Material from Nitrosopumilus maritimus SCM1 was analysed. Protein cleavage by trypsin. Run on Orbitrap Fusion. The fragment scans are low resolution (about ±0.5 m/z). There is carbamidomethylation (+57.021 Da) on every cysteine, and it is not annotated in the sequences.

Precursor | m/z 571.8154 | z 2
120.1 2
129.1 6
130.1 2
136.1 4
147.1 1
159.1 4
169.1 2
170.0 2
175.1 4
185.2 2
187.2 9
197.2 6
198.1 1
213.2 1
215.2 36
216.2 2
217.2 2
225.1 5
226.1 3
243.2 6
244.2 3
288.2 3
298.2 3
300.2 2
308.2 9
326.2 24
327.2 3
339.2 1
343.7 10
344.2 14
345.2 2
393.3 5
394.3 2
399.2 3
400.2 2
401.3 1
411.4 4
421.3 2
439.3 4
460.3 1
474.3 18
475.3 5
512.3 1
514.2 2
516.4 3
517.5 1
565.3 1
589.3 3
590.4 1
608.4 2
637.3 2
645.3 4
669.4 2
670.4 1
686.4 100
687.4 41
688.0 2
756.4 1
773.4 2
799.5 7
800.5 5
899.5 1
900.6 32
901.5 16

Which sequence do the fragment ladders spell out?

Charge 2+ and m/z 571.8154 put the neutral mass of the precursor at 1141.616 Da.

The y-ion series, read from the C-terminus, with a start of 19.018 (water plus a proton):
y1 175.1: +156.1 = R
y2 288.2: +113.1 = L/I
y3 474.3: +186.1 = W
y4 589.3: +115.0 = D
y5 686.4: +97.1 = P
y6 799.5: +113.1 = L/I
y7 900.6: +101.1 = T
Step from the last y ion to MH+: 242.0 = a gap, perhaps E + L/I, or K/Q + N

The b ladder begins at 1.007 (a proton) and is read from the N-terminus:
b2 243.2: +242.2 = a gap, perhaps E + L/I, or K/Q + N
b3 344.2: +101.0 = T

The steps fix <242.2>TLPDWLR, where a mass stands for residues that they leave open. Leu and Ile weigh the same, so both are written L.

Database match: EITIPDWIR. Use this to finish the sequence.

EI accounts for the 242.2 gap (calc. 242.127).
Total: 1141.613 Da calculated, 1141.616 Da from the precursor.

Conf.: 99%
Interpreted peaks: 159.1 imm(W); 175.1 y(1); 215.2 a(2); 225.1 b(2)-H2O; 243.2 b(2); 288.2 y(2); 326.2 b(3)-H2O; 343.7 y(5)(2+); 344.2 b(3); 439.3 b(4)-H2O; 474.3 y(3); 475.3 y(3) isotope; 589.3 y(4); 590.4 y(4) isotope; 686.4 y(5); 687.4 y(5) isotope; 799.5 y(6); 900.6 y(7); 901.5 y(7) isotope